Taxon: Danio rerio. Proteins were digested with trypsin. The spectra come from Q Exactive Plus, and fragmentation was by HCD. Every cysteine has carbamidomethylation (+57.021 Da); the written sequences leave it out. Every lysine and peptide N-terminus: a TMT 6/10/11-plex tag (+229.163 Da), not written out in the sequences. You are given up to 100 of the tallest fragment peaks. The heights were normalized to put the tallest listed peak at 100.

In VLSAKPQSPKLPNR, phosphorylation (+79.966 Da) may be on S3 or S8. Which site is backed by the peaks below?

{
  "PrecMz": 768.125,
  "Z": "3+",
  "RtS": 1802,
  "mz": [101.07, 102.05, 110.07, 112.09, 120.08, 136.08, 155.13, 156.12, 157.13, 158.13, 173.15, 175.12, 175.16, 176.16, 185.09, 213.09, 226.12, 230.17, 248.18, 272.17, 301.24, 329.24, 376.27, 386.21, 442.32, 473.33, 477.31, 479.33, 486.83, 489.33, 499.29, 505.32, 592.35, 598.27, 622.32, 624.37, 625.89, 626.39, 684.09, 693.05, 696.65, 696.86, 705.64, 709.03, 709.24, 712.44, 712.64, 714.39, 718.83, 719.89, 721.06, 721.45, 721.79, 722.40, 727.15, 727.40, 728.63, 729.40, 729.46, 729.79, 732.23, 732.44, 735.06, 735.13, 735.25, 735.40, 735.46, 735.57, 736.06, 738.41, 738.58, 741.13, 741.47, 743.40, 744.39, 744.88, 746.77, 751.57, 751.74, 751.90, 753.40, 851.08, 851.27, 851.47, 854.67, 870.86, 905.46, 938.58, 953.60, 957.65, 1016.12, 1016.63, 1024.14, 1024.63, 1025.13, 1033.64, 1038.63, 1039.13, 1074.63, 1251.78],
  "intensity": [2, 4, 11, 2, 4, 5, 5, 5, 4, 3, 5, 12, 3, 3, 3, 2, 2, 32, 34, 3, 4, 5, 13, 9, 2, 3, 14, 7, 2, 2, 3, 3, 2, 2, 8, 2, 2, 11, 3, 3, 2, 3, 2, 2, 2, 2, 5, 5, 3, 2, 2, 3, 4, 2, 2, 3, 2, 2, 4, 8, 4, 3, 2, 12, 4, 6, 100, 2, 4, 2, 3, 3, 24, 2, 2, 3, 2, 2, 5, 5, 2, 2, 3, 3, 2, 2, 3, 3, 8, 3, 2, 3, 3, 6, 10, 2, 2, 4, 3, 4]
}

Localization to S8 is in line with b5^2+ at 479.33 and b5 at 957.65; localization to S3 is not. It sits on S8: VLSAKPQS(ph)PKLPNR.

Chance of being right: 0.99
Peak identities: prec-H3PO4^3+ = 735.46 | cleaved tag = 230.17 | y6^2+ = 477.31 | y1 = 175.12 | b8-H3PO4^2+ = 626.39 | y3 = 386.21 | y6 = 953.60 | b5^2+ = 479.33 | b1 = 329.24 | b8-H3PO4 = 1251.78 | a1 = 301.24 | b5 = 957.65 | y4 = 499.29 | y13-H3PO4^2+ = 938.58 | b2 = 442.32 | Imm-R-NH3 = 112.09 | Imm-Q = 101.07 | y9-H3PO4^2+ = 624.37